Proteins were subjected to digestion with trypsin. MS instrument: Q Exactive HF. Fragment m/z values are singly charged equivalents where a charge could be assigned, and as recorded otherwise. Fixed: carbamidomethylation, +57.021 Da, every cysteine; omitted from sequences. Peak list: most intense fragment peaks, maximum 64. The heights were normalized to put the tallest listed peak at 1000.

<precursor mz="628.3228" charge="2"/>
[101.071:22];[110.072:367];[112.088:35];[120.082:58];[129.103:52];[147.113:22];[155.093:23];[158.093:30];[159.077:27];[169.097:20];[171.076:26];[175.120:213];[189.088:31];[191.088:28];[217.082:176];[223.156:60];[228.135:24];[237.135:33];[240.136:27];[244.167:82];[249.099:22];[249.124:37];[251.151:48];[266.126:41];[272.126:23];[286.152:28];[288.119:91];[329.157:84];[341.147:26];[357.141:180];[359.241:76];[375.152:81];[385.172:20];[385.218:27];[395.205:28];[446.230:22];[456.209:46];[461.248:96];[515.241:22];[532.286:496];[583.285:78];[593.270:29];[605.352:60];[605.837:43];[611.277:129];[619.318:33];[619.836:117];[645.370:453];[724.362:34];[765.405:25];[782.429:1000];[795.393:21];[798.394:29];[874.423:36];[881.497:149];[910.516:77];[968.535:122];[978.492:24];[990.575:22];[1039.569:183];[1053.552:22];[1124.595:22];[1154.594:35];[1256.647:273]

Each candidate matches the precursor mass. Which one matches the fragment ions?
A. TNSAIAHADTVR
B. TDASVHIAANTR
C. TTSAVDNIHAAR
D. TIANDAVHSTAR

Result: B, TDASVHIAANTR. Per candidate, the matched b and y ions number 2 for A, 14 for B, 3 for C and 3 for D.

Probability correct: 0.99
Interpreted peaks:
mz,ion
782.429,y7
532.286,y5
645.370,y6
110.072,imm(H)
175.120,y1
1039.569,y10
357.141,b4-18
217.082,b2
881.497,y8
611.277,b6
968.535,y9
461.248,y4
288.119,b3
375.152,b4
583.285,a6
223.156,int. HI-28
251.151,int. HI
456.209,b5-18
112.088,imm(R-17)
1154.594,y11
724.362,b7
619.318,p-18(2+)
237.135,int. VH
189.088,a2
158.093,y1-17
593.270,b6-18
395.205,int. ASVH
159.077,int. AS
765.405,y7-17